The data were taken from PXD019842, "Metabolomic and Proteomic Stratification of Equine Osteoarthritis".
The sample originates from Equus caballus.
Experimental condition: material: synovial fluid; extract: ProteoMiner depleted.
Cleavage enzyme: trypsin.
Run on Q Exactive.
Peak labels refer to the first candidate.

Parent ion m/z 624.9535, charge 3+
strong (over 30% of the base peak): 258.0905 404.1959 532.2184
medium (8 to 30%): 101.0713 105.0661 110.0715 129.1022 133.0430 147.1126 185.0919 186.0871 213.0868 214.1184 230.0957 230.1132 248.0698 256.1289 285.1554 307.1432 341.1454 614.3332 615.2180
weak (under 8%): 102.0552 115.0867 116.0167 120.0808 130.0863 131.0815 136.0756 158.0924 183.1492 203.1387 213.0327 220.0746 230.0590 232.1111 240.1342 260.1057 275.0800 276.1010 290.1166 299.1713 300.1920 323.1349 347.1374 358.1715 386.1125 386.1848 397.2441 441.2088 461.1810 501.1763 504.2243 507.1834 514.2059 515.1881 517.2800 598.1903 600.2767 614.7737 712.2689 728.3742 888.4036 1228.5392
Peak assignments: 101.07 [imm(Q)], 129.10 [y1-H2O], 130.09 [y1-NH3], 133.04 [imm(C(cam))], 147.11 [y1], 158.09 [NA-CO internal], 185.09 [PD-CO internal], 186.09 [NA internal], 213.09 [PD internal], 214.12 [VN internal], 220.07 [a2], 230.06 [b2-H2O], 230.10 [PC[Carbamidomethyl]-CO internal], 232.11 [C[Carbamidomethyl]V-CO internal], 248.07 [b2], 258.09 [PC[Carbamidomethyl] internal], 260.11 [C[Carbamidomethyl]V internal], 275.08 [C[Carbamidomethyl]N internal], 285.16 [VNA internal], 290.12 [y2-NH3], 299.17 [NAI internal], 307.14 [y2], 341.15 [PDQ internal], 347.14 [b3], 386.18 [y3-H2O], 404.20 [y3], 461.18 [b4], 501.18 [PDQC[Carbamidomethyl] internal], 504.22 [a5], 514.21 [b5-H2O], 515.19 [b5-NH3], 517.28 [y4], 532.22 [b5], 614.33 [y5], 614.77 [y10++], 615.22 [PDQC[Carbamidomethyl]N internal], 712.27 [PDQC[Carbamidomethyl]NP internal], 728.37 [y6], 888.40 [y7], 1228.54 [y10]
Matches:
  SC[Carbamidomethyl]VNAIPDQC[Carbamidomethyl]NPLPC[Carbamidomethyl]K	0.99
Modifications: carbamidomethylation on C2, carbamidomethylation on C10 and carbamidomethylation on C15
Molecular formula: C76H125N23O26S3
Intensity explained: 75%
Cleavages seen: 12 of 15
Protein's organism: Equus caballus
Measured neutral mass: 1871.839 Da
Residues the ladder does not order: S1-C2, P7-Q9